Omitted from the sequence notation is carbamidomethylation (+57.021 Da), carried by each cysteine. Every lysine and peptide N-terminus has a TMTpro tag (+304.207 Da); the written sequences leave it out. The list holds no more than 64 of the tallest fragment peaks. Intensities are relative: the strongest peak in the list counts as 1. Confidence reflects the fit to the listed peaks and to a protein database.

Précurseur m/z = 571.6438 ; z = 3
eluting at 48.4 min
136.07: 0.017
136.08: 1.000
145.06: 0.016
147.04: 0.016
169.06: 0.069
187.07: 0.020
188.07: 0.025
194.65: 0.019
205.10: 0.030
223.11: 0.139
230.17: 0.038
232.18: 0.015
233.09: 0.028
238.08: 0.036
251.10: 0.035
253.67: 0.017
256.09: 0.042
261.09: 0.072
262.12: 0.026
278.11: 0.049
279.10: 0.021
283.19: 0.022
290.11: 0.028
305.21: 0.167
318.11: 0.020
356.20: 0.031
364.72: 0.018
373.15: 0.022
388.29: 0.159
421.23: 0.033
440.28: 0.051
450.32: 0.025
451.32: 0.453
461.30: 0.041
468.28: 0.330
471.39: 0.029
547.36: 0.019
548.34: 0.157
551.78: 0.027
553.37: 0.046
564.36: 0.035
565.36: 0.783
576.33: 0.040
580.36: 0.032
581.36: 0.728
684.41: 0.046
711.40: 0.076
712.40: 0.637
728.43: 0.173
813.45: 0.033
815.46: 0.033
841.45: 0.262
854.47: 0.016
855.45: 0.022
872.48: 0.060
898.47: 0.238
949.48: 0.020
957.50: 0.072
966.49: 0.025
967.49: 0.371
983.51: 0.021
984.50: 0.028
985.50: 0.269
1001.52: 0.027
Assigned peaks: 451.32 y1; 565.36 y2; 283.19 y2 2+; 728.43 y3; 364.72 y3 2+; 815.46 y4; 872.48 y5; 1001.52 y6; 468.28 b1; 581.36 b2; 712.40 b3; 841.45 b4; 898.47 b5; 985.50 b6; 547.36 y2-H2O; 548.34 y2-NH3; 711.40 y3-NH3; 356.20 y3-NH3 2+; 854.47 y5-H2O; 855.45 y5-NH3; 983.51 y6-H2O; 984.50 y6-NH3; 967.49 b6-H2O; 440.28 a1; 553.37 a2; 684.41 a3; 813.45 a4; 957.50 a6; 145.06 int GS; 169.06 int EG-H2O; 187.07 int EG; 223.11 int SY-CO; 233.09 int SY-H2O; 251.10 int SY; 261.09 int ME; 278.11 int YN; 318.11 int MEG; 136.08 imm Y; 305.21 tag ion
Putative peptide: YLMEGSYNK
Confidence: firm
Could also be: none
PTMs: only the fixed ones
Formula: C65[13C]14H123N13[15N]4O22S
Monoisotopic mass: 1711.9100 Da
Error: -0.3 ppm
Intensity explained: 89%
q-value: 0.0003
Species: Mus musculus
Neutral mass: 1711.910 Da

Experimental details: Sample organism: Mus musculus. Proteins were cut into peptides with trypsin. Which fragmentation method? HCD.